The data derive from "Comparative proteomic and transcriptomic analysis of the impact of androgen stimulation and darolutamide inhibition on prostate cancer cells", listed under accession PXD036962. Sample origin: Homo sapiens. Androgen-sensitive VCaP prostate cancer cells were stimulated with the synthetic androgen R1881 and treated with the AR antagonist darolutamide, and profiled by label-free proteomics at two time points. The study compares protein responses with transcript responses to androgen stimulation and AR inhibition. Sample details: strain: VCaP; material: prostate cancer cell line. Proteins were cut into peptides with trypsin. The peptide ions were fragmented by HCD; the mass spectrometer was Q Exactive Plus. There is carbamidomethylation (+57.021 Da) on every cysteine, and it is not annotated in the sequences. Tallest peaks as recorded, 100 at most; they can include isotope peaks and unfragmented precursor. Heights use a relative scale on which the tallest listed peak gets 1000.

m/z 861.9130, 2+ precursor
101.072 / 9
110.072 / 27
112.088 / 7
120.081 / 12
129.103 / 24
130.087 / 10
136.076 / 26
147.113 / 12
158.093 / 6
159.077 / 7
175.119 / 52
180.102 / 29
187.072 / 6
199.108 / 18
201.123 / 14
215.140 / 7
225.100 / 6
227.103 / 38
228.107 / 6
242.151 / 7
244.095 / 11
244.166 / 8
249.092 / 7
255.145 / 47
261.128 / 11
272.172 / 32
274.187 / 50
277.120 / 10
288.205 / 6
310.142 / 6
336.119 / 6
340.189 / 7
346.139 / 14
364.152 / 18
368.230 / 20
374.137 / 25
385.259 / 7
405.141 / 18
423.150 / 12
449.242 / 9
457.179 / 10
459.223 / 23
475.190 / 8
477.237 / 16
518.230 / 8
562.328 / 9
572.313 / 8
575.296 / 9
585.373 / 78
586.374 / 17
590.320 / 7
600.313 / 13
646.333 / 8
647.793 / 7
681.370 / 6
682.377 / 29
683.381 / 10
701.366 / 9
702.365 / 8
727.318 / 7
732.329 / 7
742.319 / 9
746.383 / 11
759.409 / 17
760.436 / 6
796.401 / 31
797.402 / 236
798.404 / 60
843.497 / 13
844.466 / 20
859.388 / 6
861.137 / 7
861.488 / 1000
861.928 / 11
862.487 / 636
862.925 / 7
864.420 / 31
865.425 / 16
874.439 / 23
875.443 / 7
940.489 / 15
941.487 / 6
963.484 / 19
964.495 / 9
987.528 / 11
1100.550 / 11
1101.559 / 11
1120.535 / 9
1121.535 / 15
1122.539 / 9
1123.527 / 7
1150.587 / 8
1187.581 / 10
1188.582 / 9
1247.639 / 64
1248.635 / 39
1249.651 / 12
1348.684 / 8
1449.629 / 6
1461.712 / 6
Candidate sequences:
* [Formyl]-GSYSLSHVYTPNDVR: likely
* GS[Formyl]YSLSHVYTPNDVR: long shot
Localization is not certain.
Neutral mass: 1721.811 Da
Peaks accounted for (top candidate): 110.072 (immonium H), 112.088 (immonium R-NH3), 136.076 (immonium Y), 158.093 (y1-NH3), 175.119 (y1), 274.187 (y2), 336.119 (b3), 405.141 (b4-H2O), 423.150 (b4), 518.230 (b5-H2O), 600.313 (y5), 701.366 (y6), 702.365 (y6 isotope), 742.319 (b7-H2O), 859.388 (b8), 864.420 (y7), 865.425 (y7 isotope), 963.484 (y8), 964.495 (y8 isotope), 1100.550 (y9), 1101.559 (y9 isotope), 1187.581 (y10), 1188.582 (y10 isotope), 1449.629 (b13)